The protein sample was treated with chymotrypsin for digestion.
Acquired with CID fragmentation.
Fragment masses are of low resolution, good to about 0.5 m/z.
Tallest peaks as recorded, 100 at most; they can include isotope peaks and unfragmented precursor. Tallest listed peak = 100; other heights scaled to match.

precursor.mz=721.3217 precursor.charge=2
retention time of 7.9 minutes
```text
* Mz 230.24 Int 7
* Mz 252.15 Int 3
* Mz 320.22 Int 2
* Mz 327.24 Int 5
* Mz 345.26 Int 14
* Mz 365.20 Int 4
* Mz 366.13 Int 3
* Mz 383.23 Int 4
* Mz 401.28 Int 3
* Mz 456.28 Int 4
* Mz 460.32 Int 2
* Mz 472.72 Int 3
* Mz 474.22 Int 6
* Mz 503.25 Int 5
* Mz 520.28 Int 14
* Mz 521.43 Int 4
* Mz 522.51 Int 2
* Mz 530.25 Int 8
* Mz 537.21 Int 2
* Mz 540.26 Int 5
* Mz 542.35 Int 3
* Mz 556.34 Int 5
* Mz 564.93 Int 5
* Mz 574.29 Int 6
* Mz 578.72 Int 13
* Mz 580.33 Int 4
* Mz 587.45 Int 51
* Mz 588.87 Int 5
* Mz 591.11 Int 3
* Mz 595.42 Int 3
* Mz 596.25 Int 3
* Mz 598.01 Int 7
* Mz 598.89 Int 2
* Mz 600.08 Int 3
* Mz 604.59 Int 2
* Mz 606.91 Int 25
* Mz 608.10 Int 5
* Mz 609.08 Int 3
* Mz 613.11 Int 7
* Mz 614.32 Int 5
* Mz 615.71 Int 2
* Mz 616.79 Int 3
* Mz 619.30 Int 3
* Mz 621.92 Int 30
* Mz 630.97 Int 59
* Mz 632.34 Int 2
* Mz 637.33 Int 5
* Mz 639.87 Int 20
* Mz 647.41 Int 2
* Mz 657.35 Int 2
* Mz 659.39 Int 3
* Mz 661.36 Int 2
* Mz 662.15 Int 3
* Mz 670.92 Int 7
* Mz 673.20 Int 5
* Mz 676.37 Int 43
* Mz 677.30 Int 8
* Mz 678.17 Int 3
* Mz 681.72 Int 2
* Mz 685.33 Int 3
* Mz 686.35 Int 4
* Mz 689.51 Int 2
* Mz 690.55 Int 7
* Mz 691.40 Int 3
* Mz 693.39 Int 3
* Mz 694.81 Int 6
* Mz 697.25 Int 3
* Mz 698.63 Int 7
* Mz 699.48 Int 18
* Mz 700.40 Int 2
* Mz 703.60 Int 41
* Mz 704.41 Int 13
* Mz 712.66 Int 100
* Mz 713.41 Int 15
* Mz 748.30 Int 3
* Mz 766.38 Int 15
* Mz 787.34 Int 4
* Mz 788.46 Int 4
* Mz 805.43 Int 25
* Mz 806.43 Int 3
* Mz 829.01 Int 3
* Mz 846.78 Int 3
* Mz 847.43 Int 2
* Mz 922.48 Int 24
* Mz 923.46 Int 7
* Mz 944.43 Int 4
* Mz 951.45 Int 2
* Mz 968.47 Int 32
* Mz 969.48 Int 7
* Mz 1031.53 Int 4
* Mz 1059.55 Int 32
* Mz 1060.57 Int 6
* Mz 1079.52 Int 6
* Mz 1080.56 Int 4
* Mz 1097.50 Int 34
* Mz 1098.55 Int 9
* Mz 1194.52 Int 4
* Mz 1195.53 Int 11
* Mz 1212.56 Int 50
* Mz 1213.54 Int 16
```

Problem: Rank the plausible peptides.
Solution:
* TKDEYERHNSY	confident, 99%

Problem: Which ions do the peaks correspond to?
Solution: 230.24 -> b2; 327.24 -> b3-H2O; 345.26 -> b3; 365.20 -> y3-H2O; 383.23 -> y3; 456.28 -> b4-H2O; 474.22 -> b4; 503.25 -> y4-NH3; 520.28 -> y4; 521.43 -> y4 M+1; 587.45 -> b9^2; 606.91 -> y9^2; 619.30 -> b5-H2O; 630.97 -> b10^2; 637.33 -> b5; 659.39 -> y5-NH3; 676.37 -> y5; 677.30 -> y5 M+1; 712.66 -> p-H2O^2; 748.30 -> b6-H2O; 766.38 -> b6; 805.43 -> y6; 806.43 -> y6 M+1; 922.48 -> b7; 923.46 -> b7 M+1; 951.45 -> y7-NH3; 968.47 -> y7; 969.48 -> y7 M+1; 1059.55 -> b8; 1060.57 -> b8 M+1; 1079.52 -> y8-H2O; 1097.50 -> y8; 1098.55 -> y8 M+1; 1194.52 -> y9-H2O; 1195.53 -> y9-NH3; 1212.56 -> y9; 1213.54 -> y9 M+1

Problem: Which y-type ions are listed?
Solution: y3, y4, y5, y6, y7, y8 and y9.